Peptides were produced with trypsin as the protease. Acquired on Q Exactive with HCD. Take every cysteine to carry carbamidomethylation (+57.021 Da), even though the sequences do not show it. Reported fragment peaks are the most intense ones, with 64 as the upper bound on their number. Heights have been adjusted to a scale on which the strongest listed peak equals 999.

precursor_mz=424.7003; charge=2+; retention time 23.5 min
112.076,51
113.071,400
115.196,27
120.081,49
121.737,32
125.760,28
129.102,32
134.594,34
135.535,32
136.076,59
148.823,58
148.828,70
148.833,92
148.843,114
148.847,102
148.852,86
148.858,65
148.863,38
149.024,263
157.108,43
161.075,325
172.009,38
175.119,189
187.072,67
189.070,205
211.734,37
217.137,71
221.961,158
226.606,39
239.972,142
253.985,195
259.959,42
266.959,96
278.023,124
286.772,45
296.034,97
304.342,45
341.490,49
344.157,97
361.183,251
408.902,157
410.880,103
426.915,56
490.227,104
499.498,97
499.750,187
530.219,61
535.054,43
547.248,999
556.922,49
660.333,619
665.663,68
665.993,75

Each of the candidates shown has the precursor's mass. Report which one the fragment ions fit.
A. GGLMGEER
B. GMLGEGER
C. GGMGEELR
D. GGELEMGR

(B)

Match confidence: 98%
Fragment annotation:
- 157.108: y1-H2O+
- 161.075: a2+
- 175.119: y1+
- 187.072: int GE
- 189.070: b2+
- 344.157: y3-NH3+
- 361.183: y3+
- 490.227: y4+
- 530.219: y5-NH3+
- 547.248: y5+
- 660.333: y6+